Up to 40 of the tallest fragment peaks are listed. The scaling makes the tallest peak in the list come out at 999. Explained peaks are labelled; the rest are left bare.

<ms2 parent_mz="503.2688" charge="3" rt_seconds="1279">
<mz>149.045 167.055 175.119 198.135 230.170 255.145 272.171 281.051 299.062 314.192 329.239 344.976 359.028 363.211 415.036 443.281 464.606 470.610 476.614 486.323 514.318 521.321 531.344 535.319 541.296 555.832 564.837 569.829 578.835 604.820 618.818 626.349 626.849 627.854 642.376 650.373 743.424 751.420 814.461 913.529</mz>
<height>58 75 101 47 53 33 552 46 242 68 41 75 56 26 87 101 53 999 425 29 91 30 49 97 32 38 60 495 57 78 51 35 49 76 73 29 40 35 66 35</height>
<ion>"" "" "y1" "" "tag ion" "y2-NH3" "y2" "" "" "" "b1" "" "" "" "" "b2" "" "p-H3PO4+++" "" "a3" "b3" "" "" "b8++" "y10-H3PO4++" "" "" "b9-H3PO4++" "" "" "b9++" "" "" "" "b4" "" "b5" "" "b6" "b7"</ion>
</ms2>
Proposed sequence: (+229.16)-VNAQTAVRS(+79.97)PR 99%
Theoretical neutral mass: 1506.7871 Da | Precursor error: -1.7 ppm | Bonds covered: 10 of 10 | Order not shown by the fragments: none

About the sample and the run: Sampled organism(s): Mus musculus. Recorded for this sample: strain: C57BL/6J; material: quadriceps muscle; extract: TiO2 phosphopeptide enrichment (acetyl-lysine flow-through); sex: female; mixed groups: young, aged, aged + Corylin, pooled reference. The proteins were cleaved with trypsin. Which instrument? Orbitrap Fusion Lumos.